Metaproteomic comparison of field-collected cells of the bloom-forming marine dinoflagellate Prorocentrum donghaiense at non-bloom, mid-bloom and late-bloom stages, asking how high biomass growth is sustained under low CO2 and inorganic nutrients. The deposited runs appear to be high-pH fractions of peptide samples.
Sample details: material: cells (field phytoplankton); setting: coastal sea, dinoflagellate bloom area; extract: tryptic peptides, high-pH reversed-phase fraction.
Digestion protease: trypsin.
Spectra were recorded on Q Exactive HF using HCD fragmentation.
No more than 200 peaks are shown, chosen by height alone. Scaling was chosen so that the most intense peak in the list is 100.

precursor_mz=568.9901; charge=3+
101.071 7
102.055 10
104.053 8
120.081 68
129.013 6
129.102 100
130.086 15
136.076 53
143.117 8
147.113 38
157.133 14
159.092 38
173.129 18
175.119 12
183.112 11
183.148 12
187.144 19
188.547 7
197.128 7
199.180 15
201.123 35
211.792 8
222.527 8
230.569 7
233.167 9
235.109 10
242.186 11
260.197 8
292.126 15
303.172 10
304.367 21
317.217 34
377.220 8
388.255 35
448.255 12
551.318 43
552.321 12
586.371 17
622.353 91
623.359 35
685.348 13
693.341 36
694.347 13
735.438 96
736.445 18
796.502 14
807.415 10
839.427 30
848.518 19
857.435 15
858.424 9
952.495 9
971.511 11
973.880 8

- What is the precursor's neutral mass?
  1703.948 Da, which is the difference m/z − 1.00728 multiplied by 3.

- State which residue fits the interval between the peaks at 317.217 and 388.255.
  A difference of 71.038 is observed; it matches alanine (A), residue mass 71.037.

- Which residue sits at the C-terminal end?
  That is lysine (K).

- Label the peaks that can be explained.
  y1	147.113
y2	260.197
y3	317.217
y4	388.255
y5	551.318
y6	622.353
y7	735.438
y8	848.518
b2	242.186
b7	685.348
b9	857.435
y1-H2O	129.102
y1-NH3	130.086
y6-NH3^2	303.172
b9-H2O	839.427
int AY	235.109
int YAG	292.126
Imm-Y	136.076
y5 isotope	552.321
y6 isotope	623.359
y7 isotope	736.445

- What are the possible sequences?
  LKGGDVDATLLAYAGLK [99%]

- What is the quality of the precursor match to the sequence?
  Calculated m/z: 568.9892; error: +1.6 ppm.